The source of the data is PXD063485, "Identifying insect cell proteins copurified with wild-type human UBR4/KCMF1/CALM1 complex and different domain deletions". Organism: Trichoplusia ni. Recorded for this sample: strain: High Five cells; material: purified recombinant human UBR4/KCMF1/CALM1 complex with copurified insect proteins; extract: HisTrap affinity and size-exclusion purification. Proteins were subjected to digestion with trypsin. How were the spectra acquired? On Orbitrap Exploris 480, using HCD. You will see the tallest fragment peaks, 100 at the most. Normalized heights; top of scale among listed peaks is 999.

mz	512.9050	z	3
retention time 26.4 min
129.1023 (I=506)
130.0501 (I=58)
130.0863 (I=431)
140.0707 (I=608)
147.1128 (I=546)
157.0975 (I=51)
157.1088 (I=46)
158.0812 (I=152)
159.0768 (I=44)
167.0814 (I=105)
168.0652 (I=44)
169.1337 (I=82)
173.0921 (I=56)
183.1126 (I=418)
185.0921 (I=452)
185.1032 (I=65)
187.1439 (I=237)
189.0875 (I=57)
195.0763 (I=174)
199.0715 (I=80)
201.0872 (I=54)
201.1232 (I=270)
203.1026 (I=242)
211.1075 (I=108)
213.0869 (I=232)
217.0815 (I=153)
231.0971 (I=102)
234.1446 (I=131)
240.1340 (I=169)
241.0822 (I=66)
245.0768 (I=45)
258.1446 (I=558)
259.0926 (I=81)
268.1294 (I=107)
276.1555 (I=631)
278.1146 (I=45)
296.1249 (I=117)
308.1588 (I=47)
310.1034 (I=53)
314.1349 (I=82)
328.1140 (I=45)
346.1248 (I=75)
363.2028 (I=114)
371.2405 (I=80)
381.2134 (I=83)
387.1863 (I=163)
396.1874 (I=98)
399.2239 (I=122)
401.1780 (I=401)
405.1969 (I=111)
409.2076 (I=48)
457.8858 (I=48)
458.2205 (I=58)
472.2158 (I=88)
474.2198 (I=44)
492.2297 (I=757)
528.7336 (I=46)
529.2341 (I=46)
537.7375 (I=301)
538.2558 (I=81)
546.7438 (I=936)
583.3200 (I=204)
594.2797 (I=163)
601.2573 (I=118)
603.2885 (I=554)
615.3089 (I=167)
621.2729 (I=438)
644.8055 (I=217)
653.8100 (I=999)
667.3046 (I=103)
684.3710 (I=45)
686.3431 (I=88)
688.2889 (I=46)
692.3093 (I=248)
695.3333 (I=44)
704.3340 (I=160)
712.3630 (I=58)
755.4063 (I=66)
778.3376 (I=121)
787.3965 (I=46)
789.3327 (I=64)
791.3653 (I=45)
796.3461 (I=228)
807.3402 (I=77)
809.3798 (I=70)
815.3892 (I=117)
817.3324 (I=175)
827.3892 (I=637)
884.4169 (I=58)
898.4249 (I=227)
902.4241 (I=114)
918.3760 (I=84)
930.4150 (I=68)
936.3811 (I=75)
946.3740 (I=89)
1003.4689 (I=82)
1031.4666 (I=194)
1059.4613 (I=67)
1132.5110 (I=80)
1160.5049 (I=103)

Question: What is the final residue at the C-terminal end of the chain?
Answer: K (lysine).

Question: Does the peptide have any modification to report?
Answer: The answer is no.

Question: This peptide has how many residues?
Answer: Its length is 13 residues.

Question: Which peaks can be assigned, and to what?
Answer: 129.1023 [y1-H2O]; 130.0863 [y1-NH3]; 147.1128 [y1]; 173.0921 [int(AE-CO)]; 189.0875 [int(ES-CO)]; 199.0715 [int(ES-H2O)]; 201.0872 [int(AE)]; 203.1026 [y3++]; 213.0869 [b2-H2O]; 217.0815 [int(ES)]; 231.0971 [b2]; 241.0822 [int(EE-H2O)]; 245.0768 [int(ED)]; 258.1446 [y2-H2O]; 259.0926 [int(EE)]; 276.1555 [y2]; 314.1349 [b3-H2O]; 328.1140 [int(ESE-H2O)]; 346.1248 [int(ESE)]; 371.2405 [int(TIR)]; 387.1863 [y3-H2O]; 401.1780 [int(RED)]; 405.1969 [y3]; 472.2158 [int(REDA)]; 474.2198 [y4-H2O]; 492.2297 [y4]; 537.7375 [y9-H2O++]; 546.7438 [y9++]; 583.3200 [b5-H2O]; 594.2797 [y10-H2O++]; 603.2885 [y10++]; 621.2729 [y5]; 644.8055 [y11-H2O++]; 653.8100 [y11++]; 692.3093 [y6]; 695.3333 [y12-H2O++]; 704.3340 [y12++]; 712.3630 [b6-H2O]; 789.3327 [y7-H2O]; 807.3402 [y7]; 827.3892 [b7-H2O]; 898.4249 [b8-H2O]; 918.3760 [y8-H2O]; 936.3811 [y8]; 1132.5110 [b10]

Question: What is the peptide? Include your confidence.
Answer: ETTIREDAESEEK (0.99)

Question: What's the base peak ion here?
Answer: The annotation at m/z 653.8100 is y11++, which stands for the last 11 residues (TIREDAESEEK), charge 2+.